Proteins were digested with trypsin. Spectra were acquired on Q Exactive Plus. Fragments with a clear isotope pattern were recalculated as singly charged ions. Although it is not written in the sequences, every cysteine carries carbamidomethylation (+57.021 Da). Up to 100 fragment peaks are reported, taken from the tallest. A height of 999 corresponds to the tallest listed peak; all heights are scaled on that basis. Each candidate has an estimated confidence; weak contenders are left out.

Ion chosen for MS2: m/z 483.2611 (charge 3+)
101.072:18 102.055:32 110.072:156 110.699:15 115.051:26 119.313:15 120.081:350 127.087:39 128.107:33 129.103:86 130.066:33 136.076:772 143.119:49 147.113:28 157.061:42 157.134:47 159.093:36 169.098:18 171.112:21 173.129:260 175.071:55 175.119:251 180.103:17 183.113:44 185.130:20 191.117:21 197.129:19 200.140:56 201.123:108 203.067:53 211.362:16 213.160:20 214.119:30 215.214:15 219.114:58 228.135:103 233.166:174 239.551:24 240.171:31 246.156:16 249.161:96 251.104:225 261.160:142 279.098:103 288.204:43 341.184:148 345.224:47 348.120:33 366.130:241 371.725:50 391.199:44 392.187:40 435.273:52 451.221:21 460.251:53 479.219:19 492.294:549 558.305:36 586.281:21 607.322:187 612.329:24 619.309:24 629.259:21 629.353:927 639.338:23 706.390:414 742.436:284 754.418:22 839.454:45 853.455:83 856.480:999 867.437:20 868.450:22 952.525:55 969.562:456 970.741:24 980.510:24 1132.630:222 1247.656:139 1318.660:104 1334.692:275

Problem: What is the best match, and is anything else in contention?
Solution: ISDYLNLHGFLR (99%)

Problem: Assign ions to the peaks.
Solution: y1+ (175.119), y2+ (288.204), y3+ (435.273), y4+ (492.294), y5+ (629.353), y6+ (742.436), y6++ (371.725), y7+ (856.480), y8+ (969.562), y9+ (1132.630), y10+ (1247.656), y11+ (1334.692), b2+ (201.123), b4+ (479.219), y5-NH3+ (612.329), y7-NH3+ (839.454), y9-NH3++ (558.305), b2-H2O+ (183.113), a2+ (173.129), a4+ (451.221), internal-SD-CO (175.071), internal-LN-CO (200.140), internal-SD (203.067), internal-LN (228.135), internal-FL-CO (233.166), internal-DY-CO (251.104), internal-FL (261.160), internal-DY (279.098), internal-SDY-H2O (348.120), internal-SDY (366.130), internal-YLN (391.199), Imm-H (110.072), Imm-F (120.081), Imm-Y (136.076)

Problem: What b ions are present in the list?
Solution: b2 and b4.

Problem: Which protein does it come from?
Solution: Protein YqjG (yqjG, A0A144G5C1), residues 264 to 275 (not unique: other genes encoding it, 2).

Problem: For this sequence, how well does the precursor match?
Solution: Computed m/z 483.2613, giving -0.3 ppm error.